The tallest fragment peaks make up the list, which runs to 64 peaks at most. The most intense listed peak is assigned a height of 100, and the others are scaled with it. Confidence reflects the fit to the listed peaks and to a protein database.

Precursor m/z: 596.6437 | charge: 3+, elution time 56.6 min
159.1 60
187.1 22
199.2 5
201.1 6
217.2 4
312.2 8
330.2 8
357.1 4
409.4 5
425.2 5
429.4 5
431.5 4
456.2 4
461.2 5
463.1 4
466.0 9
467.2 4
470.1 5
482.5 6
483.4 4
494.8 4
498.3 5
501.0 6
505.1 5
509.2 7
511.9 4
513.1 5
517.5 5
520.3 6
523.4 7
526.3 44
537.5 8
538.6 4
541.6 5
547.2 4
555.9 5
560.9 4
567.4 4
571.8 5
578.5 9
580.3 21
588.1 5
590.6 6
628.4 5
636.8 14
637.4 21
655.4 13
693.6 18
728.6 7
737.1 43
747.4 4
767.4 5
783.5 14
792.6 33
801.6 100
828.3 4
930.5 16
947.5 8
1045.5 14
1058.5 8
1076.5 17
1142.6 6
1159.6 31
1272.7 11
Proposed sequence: SVESLINDFKEPPNAK
Chance of being right: 99%
Modifications: none
Bonds covered: 11 of 15
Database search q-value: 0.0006
Protein match: Syntaxin-binding protein 1 isoform X1 (LOC110089878, A0ABM5F5H4)
Protein positions: 83-98
Species: Pogona vitticeps
Order taken from the database: S1-V2, P13-K16
Fragment assignments:
y4: 429.4
y5: 526.3
y6: 655.4
y7: 783.5
y8: 930.5
y8^2+: 466.0
y9: 1045.5
y9^2+: 523.4
y10: 1159.6
y10^2+: 580.3
y11: 1272.7
y11^2+: 636.8
y12^2+: 693.6
y13^2+: 737.1
y14^2+: 801.6
b2: 187.1
b10^2+: 567.4
y2-NH3: 201.1
y10-NH3: 1142.6
y14-H2O^2+: 792.6
b5-H2O: 498.3
a2: 159.1

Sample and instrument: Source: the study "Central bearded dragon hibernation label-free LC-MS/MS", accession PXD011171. The material is from Pogona vitticeps. Enzymatic digestion was performed using trypsin. The instrument used was Orbitrap Fusion Lumos. Fragment tolerance: 0.5 m/z.